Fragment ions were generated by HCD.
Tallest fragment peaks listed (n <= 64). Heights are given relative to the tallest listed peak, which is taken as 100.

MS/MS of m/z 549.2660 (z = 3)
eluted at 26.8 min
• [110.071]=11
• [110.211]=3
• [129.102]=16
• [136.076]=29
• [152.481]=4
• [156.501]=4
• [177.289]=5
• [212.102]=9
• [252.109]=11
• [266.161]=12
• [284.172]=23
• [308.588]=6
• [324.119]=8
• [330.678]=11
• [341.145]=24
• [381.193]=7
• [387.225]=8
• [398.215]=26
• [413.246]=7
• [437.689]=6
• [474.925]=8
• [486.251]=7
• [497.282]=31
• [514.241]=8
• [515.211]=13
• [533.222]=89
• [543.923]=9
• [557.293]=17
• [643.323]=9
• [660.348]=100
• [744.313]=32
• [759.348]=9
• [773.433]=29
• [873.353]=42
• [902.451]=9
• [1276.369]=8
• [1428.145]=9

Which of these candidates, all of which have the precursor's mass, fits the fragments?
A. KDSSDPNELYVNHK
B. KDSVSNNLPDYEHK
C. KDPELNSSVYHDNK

KDSSDPNELYVNHK, option A. Ion matches (b and y): 12 for A, 2 for B and 1 for C.

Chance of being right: 0.99
Peak labels: 284.172 = y2 | 398.215 = y3 | 497.282 = y4 | 660.348 = y5 | 330.678 = y5(2+) | 773.433 = y6 | 387.225 = y6(2+) | 557.293 = y9(2+) | 759.348 = y13(2+) | 533.222 = b5 | 744.313 = b7 | 873.353 = b8 | 129.102 = y1-18 | 266.161 = y2-18 | 381.193 = y3-17 | 643.323 = y5-17 | 515.211 = b5-18 | 212.102 = internal PN | 252.109 = internal NH | 341.145 = internal PNE | 514.241 = internal YVNH | 110.071 = Imm-H | 136.076 = Imm-Y